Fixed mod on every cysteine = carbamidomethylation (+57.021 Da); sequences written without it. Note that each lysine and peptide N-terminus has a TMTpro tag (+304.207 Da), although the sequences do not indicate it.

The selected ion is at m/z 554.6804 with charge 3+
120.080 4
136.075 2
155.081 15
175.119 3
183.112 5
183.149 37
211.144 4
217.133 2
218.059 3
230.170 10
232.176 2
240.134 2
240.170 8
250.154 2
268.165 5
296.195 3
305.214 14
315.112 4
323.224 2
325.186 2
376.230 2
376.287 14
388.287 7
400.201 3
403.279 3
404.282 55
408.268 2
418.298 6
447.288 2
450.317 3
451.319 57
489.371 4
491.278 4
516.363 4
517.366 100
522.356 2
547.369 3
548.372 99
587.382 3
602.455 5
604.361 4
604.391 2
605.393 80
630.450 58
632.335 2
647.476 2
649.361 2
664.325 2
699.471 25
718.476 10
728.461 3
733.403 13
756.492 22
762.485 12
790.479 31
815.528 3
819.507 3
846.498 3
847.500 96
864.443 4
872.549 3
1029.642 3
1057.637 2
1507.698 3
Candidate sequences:
1. VLLCGPIGPK, 99%
Chemical formula: C64[13C]14H134N14[15N]4O18S; Bonds covered: 9 of 9; Protein's organism: Mus musculus; Order not shown by the fragments: none
Explained peaks: {"155.08": "GP internal", "183.15": "PI-CO internal", "211.14": "PI internal", "218.06": "CG internal", "268.17": "GPI internal", "305.21": "tag ion", "315.11": "CGP internal", "325.19": "GPIG internal", "376.29": "a1", "404.28": "b1", "408.27": "y5(2+)", "451.32": "y1", "489.37": "a2", "517.37": "b2", "548.37": "y2", "587.38": "y3-H2O", "602.46": "a3", "605.39": "y3", "630.45": "b3", "718.48": "y4", "762.49": "a4", "790.48": "b4", "815.53": "y5", "819.51": "a5", "847.50": "b5", "872.55": "y6", "1029.64": "a7", "1057.64": "b7"}

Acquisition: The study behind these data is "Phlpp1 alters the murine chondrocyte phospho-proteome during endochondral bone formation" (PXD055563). Origin (species): Mus musculus. Recorded for this sample: material: chondrocytes; extract: total protein (unenriched); fraction: 12. Digestion protease: trypsin. Which instrument? Orbitrap Fusion Lumos.